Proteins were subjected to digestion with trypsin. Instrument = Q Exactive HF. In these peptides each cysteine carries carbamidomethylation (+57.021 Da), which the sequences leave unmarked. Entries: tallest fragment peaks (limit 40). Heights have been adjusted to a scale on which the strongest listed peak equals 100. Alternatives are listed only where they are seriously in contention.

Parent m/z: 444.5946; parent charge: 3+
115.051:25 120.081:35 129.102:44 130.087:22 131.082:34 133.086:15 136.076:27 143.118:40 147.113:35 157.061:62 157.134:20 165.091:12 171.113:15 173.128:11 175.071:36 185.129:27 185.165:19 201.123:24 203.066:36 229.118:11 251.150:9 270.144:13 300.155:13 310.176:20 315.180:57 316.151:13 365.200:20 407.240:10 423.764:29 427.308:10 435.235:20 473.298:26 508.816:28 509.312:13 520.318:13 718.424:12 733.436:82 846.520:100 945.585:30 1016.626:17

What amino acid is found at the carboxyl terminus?
That is lysine (K).

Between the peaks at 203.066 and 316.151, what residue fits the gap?
With a residue mass of 113.084, leucine or isoleucine (L/I) matches the gap of 113.085.

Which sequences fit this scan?
SDLAVIGRPIYK (confidence 99%)

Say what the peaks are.
129.10 → y1-H2O
130.09 → y1-NH3
136.08 → Imm-Y
143.12 → internal-AV-CO
147.11 → y1
157.13 → internal-LA-CO
171.11 → internal-AV
175.07 → a2
185.13 → internal-LA
201.12 → internal-DL-CO
203.07 → b2
229.12 → internal-DL
300.16 → internal-DLA
310.18 → y2
316.15 → b3
423.76 → y7++
473.30 → y8++
508.82 → y9++
520.32 → y4
733.44 → y6
846.52 → y7
945.59 → y8
1016.63 → y9